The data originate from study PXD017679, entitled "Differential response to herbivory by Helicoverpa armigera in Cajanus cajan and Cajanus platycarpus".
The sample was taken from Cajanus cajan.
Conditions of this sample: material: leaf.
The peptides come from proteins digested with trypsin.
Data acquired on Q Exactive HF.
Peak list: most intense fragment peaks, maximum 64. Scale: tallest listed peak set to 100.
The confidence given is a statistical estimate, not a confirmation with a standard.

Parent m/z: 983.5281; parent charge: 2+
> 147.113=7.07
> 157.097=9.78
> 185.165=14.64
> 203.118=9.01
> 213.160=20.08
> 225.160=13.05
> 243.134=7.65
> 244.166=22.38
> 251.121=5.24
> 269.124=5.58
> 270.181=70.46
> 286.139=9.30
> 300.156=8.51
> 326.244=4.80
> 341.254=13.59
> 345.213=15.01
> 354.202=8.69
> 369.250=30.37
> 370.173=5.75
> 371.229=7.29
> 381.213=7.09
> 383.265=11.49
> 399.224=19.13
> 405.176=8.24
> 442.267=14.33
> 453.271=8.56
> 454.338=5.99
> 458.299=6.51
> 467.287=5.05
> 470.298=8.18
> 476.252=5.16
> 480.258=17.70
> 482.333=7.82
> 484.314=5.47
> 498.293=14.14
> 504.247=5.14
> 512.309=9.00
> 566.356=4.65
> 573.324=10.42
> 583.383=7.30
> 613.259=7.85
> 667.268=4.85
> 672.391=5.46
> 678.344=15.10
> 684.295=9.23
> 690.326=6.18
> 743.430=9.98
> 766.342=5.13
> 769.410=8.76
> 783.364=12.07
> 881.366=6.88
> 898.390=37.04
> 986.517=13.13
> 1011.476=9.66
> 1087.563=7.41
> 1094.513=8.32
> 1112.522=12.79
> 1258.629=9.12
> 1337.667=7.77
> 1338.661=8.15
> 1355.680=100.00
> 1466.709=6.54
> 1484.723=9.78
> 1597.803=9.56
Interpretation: GVLVLEPGNTGGEAVDITPK
ID confidence: secure
Modifications: none | Theoretical neutral mass: 1965.0419 Da | Matched intensity: 62% | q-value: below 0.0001 | Protein match: Dipeptidyl peptidase family member 6 (KK1_025961, A0A151SBM6) | Residues: 56-75 | Species: Cajanus cajan | Neutral mass: 1965.042 Da | Order not shown by the fragments: G1-V2, G8-N9, G11-E13
Fragment ions:
m/z 147.11: y1
m/z 244.17: y2
m/z 345.21: y3
m/z 458.30: y4
m/z 573.32: y5
m/z 672.39: y6
m/z 743.43: y7
m/z 986.52: y10
m/z 1087.56: y11
m/z 1258.63: y13
m/z 1355.68: y14
m/z 678.34: y14²⁺
m/z 1484.72: y15
m/z 1597.80: y16
m/z 157.10: b2
m/z 270.18: b3
m/z 369.25: b4
m/z 482.33: b5
m/z 1337.67: y14-H2O
m/z 1338.66: y14-NH3
m/z 1466.71: y15-H2O
m/z 341.25: a4
m/z 454.34: a5
m/z 185.17: int. VL-CO
m/z 213.16: int. VL
m/z 243.13: int. LE
m/z 269.12: int. PGN
m/z 286.14: int. AVD
m/z 300.16: int. EAV
m/z 326.24: int. LVL
m/z 370.17: int. PGNT
m/z 399.22: int. AVDI